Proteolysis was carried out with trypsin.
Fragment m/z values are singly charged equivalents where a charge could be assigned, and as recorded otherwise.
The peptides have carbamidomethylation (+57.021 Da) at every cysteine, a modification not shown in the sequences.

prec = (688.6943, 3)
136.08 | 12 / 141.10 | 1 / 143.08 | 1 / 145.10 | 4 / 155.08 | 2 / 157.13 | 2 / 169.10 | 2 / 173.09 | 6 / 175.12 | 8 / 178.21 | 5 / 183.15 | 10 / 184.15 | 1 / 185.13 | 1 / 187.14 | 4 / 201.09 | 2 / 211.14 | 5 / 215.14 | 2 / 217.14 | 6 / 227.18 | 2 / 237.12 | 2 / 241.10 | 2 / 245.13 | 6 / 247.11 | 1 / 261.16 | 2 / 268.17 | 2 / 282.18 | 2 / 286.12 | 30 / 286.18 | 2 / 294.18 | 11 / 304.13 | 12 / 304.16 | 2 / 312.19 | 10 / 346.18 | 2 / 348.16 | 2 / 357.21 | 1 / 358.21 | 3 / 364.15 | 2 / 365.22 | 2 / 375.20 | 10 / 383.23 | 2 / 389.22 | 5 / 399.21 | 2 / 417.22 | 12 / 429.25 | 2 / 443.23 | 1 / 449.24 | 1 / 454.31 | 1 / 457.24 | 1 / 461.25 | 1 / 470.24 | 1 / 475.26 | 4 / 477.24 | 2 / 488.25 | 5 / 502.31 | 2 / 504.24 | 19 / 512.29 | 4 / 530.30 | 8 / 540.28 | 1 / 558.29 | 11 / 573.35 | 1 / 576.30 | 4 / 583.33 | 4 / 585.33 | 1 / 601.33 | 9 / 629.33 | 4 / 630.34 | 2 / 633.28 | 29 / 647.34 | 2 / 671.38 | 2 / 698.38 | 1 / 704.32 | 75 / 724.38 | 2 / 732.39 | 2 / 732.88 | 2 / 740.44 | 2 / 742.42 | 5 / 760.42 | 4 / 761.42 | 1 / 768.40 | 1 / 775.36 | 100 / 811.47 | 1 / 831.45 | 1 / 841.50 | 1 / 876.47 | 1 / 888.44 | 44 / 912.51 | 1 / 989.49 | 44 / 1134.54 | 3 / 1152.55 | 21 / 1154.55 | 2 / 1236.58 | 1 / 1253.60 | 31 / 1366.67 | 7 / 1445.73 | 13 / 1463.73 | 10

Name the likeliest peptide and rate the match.
ATMLLAPLTYTLAAEEAER (confident, 99%)

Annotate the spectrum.
136.08	imm Y
141.10	int. AP-CO
143.08	int. AA
145.10	a2
155.08	b2-H2O
157.13	int. LA-CO
169.10	int. AP
173.09	b2
175.12	y1
183.15	int. PL-CO
184.15	int. PL-CO iso1
185.13	int. LA
187.14	int. LT-CO
201.09	int. AE
211.14	int. PL
215.14	int. LT
217.14	int. ML-CO
227.18	int. LL
245.13	int. ML
268.17	int. TLA-H2O
282.18	int. LAP
286.12	b3-H2O
286.18	int. TLA
294.18	int. PLT-H2O
304.13	b3
304.16	y2
312.19	int. PLT
346.18	int. TML
357.21	int. TLAA
358.21	int. MLL
375.20	y3
383.23	int. APLT
389.22	a4
399.21	b4-H2O
417.22	b4
429.25	int. MLLA
475.26	int. PLTY
502.31	a5
504.24	y4
512.29	b5-H2O
530.30	b5
573.35	a6
576.30	int. PLTYT
583.33	b6-H2O
601.33	b6
633.28	y5
698.38	b7
704.32	y6
732.39	y13++
775.36	y7
811.47	b8
888.44	y8
912.51	b9
989.49	y9
1134.54	y10-H2O
1152.55	y10
1236.58	y11-NH3
1253.60	y11
1366.67	y12
1445.73	y13-H2O
1463.73	y13

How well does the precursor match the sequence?
The deviation from the calculated m/z of 688.6942 is +0.1 ppm.